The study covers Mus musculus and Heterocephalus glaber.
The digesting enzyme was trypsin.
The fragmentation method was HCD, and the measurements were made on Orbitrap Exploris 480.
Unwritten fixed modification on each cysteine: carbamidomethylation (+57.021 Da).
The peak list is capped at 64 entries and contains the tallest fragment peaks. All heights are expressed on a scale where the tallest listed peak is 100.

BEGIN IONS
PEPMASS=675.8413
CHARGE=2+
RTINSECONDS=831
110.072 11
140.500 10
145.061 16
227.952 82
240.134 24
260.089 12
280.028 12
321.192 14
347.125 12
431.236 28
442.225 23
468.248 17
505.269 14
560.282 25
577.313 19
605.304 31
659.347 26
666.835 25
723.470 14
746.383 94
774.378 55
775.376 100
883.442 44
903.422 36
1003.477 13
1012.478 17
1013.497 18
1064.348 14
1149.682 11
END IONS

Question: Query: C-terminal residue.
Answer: Residue: arginine (R).

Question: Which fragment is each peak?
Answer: 431.24 y4+, 560.28 y5+, 659.35 y6+, 746.38 y7+, 883.44 y8+, 442.23 y8++, 1012.48 y9+, 240.13 b2+, 468.25 b4+, 605.30 b5+, 321.19 b3-H2O+, 774.38 b7-NH3+, 903.42 b8-NH3+, 577.31 a5+, 666.84 parent-H2O++, 110.07 imm(H)

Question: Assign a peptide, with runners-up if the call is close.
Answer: (pyro)-QKVEHSVEGAQR 99%

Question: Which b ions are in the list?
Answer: b2, b4 and b5.